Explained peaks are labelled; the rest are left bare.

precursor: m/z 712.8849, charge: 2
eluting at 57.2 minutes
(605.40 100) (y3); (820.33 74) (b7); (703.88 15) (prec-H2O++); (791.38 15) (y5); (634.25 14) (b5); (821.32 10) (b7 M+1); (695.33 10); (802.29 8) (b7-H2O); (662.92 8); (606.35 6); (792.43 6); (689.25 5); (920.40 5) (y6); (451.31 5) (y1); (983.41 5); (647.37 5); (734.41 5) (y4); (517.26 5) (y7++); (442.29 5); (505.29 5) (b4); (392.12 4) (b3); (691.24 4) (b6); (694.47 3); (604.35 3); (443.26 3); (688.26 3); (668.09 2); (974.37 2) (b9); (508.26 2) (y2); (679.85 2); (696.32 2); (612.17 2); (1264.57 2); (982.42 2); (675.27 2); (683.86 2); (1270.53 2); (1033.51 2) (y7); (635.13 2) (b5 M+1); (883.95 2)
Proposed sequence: DYILEGEPGK(+304.21) [confident, 99%]
Modifications: a TMTpro tag on K10
Formula: C58[13C]7H102N12[15N]2O21
Theoretical neutral mass: 1423.7520 Da
Share of listed intensity explained: 77%
Backbone bonds with an ion: 7 of 9
From protein: Signal recognition particle subunit SRP68 (SRP68, Q9UHB9)
Protein positions: 363-372
Species: Homo sapiens
Neutral mass: 1423.755 Da
Residues whose order the peaks leave open: D1-I3

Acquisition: organism=Homo sapiens. The proteins were cleaved with trypsin. The spectra come from Orbitrap Fusion Lumos, and fragmentation was by CID. Fragments were measured at unit resolution, so match them within 0.5 m/z.